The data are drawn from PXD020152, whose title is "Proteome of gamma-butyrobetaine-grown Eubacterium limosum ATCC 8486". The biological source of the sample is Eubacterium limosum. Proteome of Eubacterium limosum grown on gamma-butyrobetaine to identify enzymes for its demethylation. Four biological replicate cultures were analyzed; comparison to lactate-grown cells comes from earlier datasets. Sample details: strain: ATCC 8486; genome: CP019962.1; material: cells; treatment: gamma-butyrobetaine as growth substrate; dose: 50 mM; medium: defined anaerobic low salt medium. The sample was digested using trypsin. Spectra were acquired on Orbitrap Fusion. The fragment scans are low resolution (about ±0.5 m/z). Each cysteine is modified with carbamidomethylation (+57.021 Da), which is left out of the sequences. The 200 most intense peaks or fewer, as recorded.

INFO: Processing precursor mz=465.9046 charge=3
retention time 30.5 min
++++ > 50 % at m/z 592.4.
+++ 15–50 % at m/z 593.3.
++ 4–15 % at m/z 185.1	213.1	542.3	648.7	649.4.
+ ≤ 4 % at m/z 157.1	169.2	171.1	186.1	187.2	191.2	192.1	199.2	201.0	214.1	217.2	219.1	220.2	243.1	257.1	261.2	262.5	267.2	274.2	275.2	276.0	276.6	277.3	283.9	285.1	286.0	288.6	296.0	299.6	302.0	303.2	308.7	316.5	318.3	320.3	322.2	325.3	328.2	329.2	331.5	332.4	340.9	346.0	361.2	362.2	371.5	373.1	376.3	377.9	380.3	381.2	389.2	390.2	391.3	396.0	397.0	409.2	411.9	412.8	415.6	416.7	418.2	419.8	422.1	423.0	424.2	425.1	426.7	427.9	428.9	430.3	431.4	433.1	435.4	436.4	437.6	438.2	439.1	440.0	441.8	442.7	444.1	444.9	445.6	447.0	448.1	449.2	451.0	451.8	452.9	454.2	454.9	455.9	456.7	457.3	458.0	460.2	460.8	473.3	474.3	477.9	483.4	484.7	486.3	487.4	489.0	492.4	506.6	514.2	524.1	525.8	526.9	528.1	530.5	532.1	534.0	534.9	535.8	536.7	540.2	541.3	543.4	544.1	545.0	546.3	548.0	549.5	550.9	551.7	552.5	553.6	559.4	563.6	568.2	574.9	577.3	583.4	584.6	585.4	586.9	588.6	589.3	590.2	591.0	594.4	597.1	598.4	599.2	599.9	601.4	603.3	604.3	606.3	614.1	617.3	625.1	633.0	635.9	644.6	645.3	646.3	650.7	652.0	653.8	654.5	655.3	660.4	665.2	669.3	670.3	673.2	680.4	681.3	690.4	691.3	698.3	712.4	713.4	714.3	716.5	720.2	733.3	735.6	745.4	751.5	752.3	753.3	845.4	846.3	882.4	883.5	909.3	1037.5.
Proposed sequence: VIDWMAEEFKK [probable, 90%]
Modified residues: none; Elemental formula: C65H98N14O18S; Calculated monoisotopic mass: 1394.6904 Da; Precursor error: +1.1 ppm; Matched intensity: 61%; Source protein: Chaperone protein DnaK (dnaK, A0AAC9QTZ0); Species: Eubacterium limosum; Precursor neutral mass: 1394.692 Da
Explained peaks: a2 = 185.1; b2 = 213.1; y8²⁺ = 534.9; y9²⁺ = 592.4; y10²⁺ = 648.7